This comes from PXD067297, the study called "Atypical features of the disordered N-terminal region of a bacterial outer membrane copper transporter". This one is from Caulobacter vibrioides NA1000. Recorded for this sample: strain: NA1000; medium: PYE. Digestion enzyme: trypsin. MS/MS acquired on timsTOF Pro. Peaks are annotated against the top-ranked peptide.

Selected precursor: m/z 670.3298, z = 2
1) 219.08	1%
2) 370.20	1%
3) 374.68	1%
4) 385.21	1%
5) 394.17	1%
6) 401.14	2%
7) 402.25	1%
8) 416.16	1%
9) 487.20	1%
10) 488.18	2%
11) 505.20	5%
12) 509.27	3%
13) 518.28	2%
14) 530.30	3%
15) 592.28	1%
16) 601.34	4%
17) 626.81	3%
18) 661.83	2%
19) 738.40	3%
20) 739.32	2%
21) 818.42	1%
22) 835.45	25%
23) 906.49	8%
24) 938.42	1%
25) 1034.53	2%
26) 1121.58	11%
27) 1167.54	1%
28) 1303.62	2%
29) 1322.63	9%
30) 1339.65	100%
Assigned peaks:
ion	m/z
y3 +NLR	402.25
y4 +Q	530.30
y5 +A	601.34
y6 +H	738.40
y7 +P	835.45
y8 +A	906.49
y9 +Q	1034.53
y10 +S	1121.58
y11^2+ +M	626.81
b2 +SM	219.08
b5 +SQA	505.20
b7 +PH	739.32
b9 +AQ	938.42
y3-17	385.21
y7-17	818.42
y9-17^2+	509.27
b4-18	416.16
b5-18	487.20
b5-17	488.18
precursor	1339.65
Candidates: {"SMSQAPHAQNLR": "near certain, 99%"}
Modified residues: none | Chemical formula: C54H90N20O18S | Explained intensity: 89% | Organism: Caulobacter vibrioides | Precursor neutral mass: 1338.645 Da